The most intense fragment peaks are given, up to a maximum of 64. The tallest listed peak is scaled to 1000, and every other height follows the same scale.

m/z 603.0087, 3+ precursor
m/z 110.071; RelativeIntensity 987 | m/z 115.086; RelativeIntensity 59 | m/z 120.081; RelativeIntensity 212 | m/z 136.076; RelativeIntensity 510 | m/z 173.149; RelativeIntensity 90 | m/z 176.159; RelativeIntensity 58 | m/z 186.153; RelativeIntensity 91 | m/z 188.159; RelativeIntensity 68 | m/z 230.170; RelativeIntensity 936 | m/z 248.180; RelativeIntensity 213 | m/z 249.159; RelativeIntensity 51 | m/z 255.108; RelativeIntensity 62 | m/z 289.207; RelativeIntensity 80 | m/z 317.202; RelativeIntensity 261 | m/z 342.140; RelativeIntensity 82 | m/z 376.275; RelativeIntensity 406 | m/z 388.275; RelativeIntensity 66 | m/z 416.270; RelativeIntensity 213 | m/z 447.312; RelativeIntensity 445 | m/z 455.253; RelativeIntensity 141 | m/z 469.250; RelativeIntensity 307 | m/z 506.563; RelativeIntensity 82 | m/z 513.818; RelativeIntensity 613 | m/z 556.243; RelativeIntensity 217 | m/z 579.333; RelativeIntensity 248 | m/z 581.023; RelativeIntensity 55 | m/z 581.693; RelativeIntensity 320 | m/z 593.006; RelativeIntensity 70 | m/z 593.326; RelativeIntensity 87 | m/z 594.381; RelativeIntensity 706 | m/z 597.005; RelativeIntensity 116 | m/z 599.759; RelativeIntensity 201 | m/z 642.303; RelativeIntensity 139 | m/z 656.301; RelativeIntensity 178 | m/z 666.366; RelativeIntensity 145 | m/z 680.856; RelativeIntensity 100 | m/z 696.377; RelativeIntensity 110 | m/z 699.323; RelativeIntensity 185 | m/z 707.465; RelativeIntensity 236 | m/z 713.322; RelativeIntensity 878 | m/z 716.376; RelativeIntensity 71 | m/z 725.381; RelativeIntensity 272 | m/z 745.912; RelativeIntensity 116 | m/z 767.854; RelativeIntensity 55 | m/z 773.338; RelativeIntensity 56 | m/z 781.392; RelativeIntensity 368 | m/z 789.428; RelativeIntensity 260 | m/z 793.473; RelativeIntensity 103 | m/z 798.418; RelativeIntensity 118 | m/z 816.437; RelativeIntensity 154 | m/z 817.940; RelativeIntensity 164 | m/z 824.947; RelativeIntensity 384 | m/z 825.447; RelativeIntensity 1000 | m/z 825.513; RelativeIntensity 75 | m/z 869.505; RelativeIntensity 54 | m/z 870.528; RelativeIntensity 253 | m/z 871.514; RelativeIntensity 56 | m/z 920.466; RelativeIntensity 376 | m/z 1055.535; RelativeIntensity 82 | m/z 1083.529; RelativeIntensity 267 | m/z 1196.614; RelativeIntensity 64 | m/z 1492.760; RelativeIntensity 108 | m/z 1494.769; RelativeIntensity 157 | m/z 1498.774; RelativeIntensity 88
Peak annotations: cleaved tag 230.170, y3 594.381, y6^2+ 513.818, imm(Y) 136.076, y2 447.312, y1 376.275, b6-17 920.466, b5 781.392, b6^2+ 469.250, b7-17 1083.529, b1 317.202, y5 870.528, b3 579.333, y4 707.465, b2 416.270, imm(F) 120.081, b4 666.366, y10^2+ 745.912, parent-18^3+ 597.005, y9^2+ 696.377, b9^2+ 680.856, a1 289.207, b10^2+ 716.376, a2 388.275, b8-17 1196.614
Peptide call: [TMT6plex]-SVYSDRYIFAK[TMT6plex]
Certainty: very strong, 99%
Lower-ranked matches: none in contention
Formula: C79[13C]8H133N17[15N]2O22
Share of listed intensity explained: 49%
Cleavages seen: 10 of 10
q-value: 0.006
Protein: Deoxyguanosine kinase, mitochondrial (DGUOK, Q16854)
Order not shown by the fragments: none

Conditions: The sample derives from Homo sapiens. MHC-I peptide immunoprecipitation from melanoma cell lines treated with MEK inhibitors (binimetinib or trametinib), multiplexed quantitative LC-MS/MS on Orbitrap Q Exactive HF-X or Orbitrap Exploris 480. Recorded for this sample: strain: SK-MEL-28; material: melanoma cells. The sample was digested using trypsin. MS instrument: Orbitrap Exploris 480 | fragmentation: HCD.